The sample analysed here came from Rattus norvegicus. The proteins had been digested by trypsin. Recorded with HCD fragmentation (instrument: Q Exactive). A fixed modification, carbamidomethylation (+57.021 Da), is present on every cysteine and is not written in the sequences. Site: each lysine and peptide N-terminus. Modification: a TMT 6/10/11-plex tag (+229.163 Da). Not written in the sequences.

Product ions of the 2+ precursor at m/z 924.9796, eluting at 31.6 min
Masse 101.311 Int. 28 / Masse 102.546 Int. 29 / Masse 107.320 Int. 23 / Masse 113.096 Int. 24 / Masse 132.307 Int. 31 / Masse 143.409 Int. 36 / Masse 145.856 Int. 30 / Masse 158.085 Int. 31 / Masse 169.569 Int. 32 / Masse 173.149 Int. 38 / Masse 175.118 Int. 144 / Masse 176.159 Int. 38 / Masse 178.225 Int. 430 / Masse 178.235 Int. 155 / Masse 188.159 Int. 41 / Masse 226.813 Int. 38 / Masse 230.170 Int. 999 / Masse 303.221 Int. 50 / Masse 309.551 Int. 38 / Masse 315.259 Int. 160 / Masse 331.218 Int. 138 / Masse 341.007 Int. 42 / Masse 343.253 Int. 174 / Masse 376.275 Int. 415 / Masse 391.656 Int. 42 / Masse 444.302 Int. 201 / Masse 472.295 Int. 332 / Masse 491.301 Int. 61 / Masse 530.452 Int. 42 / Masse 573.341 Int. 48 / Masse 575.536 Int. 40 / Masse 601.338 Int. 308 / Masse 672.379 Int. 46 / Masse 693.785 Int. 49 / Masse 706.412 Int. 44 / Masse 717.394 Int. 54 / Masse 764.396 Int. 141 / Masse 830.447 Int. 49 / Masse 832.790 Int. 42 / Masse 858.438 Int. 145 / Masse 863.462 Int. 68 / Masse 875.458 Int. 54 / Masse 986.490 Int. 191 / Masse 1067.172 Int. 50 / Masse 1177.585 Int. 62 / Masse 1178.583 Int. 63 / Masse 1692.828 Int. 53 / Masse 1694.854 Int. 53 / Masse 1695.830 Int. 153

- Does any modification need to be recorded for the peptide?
  No modification to report.

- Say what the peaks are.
  376.275 y1, 491.301 y2, 764.396 y5, 863.462 y6, 1177.585 y9, 343.253 b1, 472.295 b2, 601.338 b3, 672.379 b4, 858.438 b6, 986.490 b7, 315.259 a1, 444.302 a2, 573.341 a3, 830.447 a6, 230.170 intact tag, 1178.583 y9 isotope

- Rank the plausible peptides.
  LEEAGEQVSGEDK
Assignment confidence: 99%